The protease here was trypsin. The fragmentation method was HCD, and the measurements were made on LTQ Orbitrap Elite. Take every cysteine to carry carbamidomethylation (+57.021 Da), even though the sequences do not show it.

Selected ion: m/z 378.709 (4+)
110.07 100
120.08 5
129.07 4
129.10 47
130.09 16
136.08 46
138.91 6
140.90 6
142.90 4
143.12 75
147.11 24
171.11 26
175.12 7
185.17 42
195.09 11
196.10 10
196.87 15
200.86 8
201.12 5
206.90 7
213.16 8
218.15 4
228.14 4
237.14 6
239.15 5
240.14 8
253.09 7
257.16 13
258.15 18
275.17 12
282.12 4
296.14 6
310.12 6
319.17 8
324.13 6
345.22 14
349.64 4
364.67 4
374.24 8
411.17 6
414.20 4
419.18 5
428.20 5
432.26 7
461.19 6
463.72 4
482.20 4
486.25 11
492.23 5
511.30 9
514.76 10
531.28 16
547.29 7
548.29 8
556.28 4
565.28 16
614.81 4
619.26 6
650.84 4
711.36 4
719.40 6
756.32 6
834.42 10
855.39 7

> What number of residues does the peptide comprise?
14 residues long.

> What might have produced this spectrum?
IVAVTGHDAHHVQK (very strong)

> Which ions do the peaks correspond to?
110.07 imm(H); 129.10 y1-H2O+; 130.09 y1-NH3+; 147.11 y1+; 185.17 a2+; 213.16 b2+; 257.16 y2-H2O+; 258.15 y2-NH3+; 275.17 y2+; 296.14 internal TGH; 310.12 internal GHD; 324.13 internal HDA; 374.24 y3+; 411.17 internal TGHD; 461.19 internal HDAH; 486.25 y8++; 511.30 y4+; 514.76 y9++; 556.28 y10-H2O++; 565.28 y10++; 614.81 y11++; 719.40 y6+; 834.42 y7+

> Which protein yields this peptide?
Alanine--tRNA ligase (ALA1, Q5A8K2), residues 764 to 777.

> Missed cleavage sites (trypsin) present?
No, none.